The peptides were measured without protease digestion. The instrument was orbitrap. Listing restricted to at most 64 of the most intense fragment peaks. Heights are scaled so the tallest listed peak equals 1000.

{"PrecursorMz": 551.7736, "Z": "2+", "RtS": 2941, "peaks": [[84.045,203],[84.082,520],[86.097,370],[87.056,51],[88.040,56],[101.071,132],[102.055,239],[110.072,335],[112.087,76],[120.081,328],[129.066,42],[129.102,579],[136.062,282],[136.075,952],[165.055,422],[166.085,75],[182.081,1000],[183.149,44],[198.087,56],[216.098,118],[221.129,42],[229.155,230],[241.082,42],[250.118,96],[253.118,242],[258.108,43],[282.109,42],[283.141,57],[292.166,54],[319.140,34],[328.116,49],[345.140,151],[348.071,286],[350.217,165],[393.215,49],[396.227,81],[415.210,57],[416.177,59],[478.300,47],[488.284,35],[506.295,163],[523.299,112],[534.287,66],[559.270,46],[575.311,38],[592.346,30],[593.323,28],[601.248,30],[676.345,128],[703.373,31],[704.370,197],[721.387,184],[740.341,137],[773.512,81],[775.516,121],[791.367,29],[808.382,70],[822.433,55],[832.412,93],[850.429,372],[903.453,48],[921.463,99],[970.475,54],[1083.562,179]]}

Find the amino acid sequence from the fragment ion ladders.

With a charge of 2+, the precursor at m/z 551.7736 amounts to 1101.533 Da as a neutral molecule.

The b ions, taken from the N-terminus, build up from a proton (1.007):
b2 292.166: +291.159 = a gap that could be K + Y
b3 393.215: +101.049 = T
b4 506.295: +113.080 = L/I
b5 593.323: +87.028 = S
b6 721.387: +128.064 = Q
b7 850.429: +129.042 = E
b8 921.463: +71.034 = A
Mass difference, last b ion to MH+ minus H2O: 163.07 = Y

Sequence with mass gaps: [291.159]TLSQEAY. Leu and Ile weigh the same, so both are written L.

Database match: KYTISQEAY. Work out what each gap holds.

291.159 Da is KY, whose residues add up to 291.158.
Whole peptide: calculated 1101.534 Da, measured 1101.533.

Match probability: 0.99
Annotated peaks: 84.045 is immonium E-H2O | 84.082 is immonium K-NH3 | 86.097 is immonium L/I | 101.071 is immonium Q | 102.055 is immonium E | 136.075 is immonium Y | 182.081 is y1 | 253.118 is y2 | 292.166 is b2 | 345.140 is SQE internal | 393.215 is b3 | 416.177 is SQEA internal | 478.300 is a4 | 488.284 is b4-H2O | 506.295 is b4 | 575.311 is b5-H2O | 593.323 is b5 | 703.373 is b6-H2O | 704.370 is b6-NH3 | 721.387 is b6 | 822.433 is a7 | 832.412 is b7-H2O | 850.429 is b7 | 903.453 is b8-H2O | 921.463 is b8